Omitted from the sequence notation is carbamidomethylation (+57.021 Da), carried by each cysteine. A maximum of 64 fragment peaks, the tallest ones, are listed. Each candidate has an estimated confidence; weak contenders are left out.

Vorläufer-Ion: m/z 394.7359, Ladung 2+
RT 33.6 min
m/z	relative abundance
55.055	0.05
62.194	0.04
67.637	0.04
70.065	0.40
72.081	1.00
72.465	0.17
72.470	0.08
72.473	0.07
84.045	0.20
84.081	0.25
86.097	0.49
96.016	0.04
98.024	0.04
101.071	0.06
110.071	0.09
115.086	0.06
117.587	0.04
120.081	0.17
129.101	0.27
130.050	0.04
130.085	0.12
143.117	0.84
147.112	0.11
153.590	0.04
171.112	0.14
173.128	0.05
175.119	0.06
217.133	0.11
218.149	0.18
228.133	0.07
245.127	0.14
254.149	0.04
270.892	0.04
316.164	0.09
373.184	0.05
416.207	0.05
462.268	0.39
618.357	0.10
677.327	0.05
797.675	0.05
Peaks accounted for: {"147.112": "y1+ +K", "218.149": "y2+ +A", "462.268": "y4+ +PF", "618.357": "y6+ +GV", "171.112": "b2+ +AV", "228.133": "b3+ +G", "129.101": "y1-H2O+", "130.085": "y1-NH3+", "143.117": "a2+", "217.133": "int(PF-CO)", "245.127": "int(PF)", "254.149": "int(GVP)", "316.164": "int(PFA)", "70.065": "imm P", "72.081": "imm V", "84.081": "imm K-NH3", "120.081": "imm F"}
Interpretation: AVGVPFAK - 99%
Mods: none | Monoisotopic mass: 787.4592 Da | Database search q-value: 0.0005 | Measured neutral mass: 787.457 Da | Residues whose order the peaks leave open: A1-V2, P5-F6

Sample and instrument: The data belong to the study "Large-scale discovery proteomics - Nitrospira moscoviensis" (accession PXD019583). The analysed material came from Nitrospira moscoviensis. Sample details: run type: fraction series; strain: M-1; genome: NZ_CP011801.1; material: cells; medium: NOB mineral salts medium with nitrite; setting: membrane bioreactor, steady state; extract: soluble protein fraction, high pH reversed-phase fractionated; fraction: high pH fraction 5. Digestion of the proteins employed trypsin. The peptides were measured on Q Exactive.